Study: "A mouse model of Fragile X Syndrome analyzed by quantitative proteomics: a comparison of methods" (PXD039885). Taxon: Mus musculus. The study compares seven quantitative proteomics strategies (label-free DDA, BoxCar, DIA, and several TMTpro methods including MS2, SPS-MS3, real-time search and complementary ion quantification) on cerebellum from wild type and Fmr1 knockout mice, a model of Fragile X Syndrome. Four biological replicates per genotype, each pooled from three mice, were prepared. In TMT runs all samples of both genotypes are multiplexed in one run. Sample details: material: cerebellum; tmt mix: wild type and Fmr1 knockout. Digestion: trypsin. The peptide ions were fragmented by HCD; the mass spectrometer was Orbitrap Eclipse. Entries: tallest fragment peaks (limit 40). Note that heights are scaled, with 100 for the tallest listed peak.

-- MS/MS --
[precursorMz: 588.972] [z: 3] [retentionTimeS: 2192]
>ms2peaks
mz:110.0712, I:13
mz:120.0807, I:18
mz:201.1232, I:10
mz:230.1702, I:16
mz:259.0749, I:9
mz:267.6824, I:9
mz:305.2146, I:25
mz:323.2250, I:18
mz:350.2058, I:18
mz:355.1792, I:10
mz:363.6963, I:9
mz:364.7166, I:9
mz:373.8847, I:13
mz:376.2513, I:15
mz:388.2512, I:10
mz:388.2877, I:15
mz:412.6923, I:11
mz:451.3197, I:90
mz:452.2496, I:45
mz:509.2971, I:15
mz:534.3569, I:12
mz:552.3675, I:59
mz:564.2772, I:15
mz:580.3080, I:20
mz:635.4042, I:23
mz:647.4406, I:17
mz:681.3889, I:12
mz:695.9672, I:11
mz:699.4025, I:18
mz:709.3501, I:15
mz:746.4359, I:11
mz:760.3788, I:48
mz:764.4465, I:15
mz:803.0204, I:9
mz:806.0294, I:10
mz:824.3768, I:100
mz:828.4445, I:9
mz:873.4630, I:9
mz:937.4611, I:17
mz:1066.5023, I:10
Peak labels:
451.3197 → y1 +K[+304.2071]
552.3675 → y2 +T
699.4025 → y3 +M[+15.9949]
350.2058 → y3^2
828.4445 → y4 +E
452.2496 → b1 +[+304.2071]-M[+15.9949]
580.3080 → b2 +Q
709.3501 → b3 +E
824.3768 → b4 +D
937.4611 → b5 +I
1066.5023 → b6 +E
534.3569 → y2-H2O
267.6824 → y2-H2O^2
635.4042 → y3-CH4SO
681.3889 → y3-H2O
764.4465 → y4-CH4SO
760.3788 → b4-CH4SO
873.4630 → b5-CH4SO
305.2146 → whole tag
Plausible peptides:
* [+304.2071]-M[+15.9949]QEDIEM[+15.9949]TK[+304.2071] [99%]
Modifications: a TMTpro tag on the N-terminus, oxidation on M1, oxidation on M7 and a TMTpro tag on K9; Molecular formula: C61[13C]14H127N13[15N]4O26S2; Monoisotopic mass: 1763.8931 Da; Bonds covered: 8 of 8; Order taken from the database: none